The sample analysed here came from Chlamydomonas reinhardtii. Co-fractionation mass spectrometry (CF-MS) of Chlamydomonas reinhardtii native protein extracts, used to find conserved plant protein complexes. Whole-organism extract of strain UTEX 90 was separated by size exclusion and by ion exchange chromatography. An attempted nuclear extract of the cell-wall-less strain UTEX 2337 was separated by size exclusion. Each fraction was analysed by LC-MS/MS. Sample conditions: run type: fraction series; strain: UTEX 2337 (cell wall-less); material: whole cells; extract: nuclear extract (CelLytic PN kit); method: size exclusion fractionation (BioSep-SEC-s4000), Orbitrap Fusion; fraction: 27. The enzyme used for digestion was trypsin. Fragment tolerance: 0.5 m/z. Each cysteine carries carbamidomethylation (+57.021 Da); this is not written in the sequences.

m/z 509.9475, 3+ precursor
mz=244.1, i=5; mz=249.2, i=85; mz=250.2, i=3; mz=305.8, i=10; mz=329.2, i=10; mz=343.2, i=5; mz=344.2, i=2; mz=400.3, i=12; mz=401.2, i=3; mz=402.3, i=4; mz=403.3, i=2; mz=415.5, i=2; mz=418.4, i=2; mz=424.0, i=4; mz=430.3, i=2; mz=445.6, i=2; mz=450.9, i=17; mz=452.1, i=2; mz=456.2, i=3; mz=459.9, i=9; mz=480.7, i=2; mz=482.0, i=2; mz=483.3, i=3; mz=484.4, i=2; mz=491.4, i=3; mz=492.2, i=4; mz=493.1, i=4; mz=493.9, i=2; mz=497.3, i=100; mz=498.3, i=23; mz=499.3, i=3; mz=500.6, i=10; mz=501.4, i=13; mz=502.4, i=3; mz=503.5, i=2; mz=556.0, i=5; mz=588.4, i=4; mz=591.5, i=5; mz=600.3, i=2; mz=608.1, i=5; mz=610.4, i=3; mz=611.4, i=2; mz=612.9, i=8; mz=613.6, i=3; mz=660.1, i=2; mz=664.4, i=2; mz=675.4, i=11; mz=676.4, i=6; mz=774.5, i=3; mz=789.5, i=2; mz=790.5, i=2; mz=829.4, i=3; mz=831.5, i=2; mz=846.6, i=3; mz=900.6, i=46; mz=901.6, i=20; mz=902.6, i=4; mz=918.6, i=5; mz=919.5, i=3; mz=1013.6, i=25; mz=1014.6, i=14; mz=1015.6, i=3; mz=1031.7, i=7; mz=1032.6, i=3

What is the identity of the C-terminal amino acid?
The residue is arginine (R).

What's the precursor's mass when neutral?
M = (m/z − 1.00728) × 3 = 1526.821 Da.

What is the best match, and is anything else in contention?
EALPHADLALPAGPR
Chance of being right: 99%
Other candidates: none

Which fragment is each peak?
249.2 is y5 2+, 305.8 is y6 2+, 329.2 is y3, 400.3 is y4, 401.2 is y4 isotope, 450.9 is b9-H2O 2+, 459.9 is b9 2+, 497.3 is y5, 498.3 is y5 isotope, 600.3 is b12 2+, 608.1 is y12 2+, 610.4 is y6, 900.6 is b9-H2O, 901.6 is b9-H2O isotope, 918.6 is b9, 919.5 is b9 isotope, 1013.6 is b10-H2O, 1014.6 is b10-H2O isotope, 1031.7 is b10, 1032.6 is b10 isotope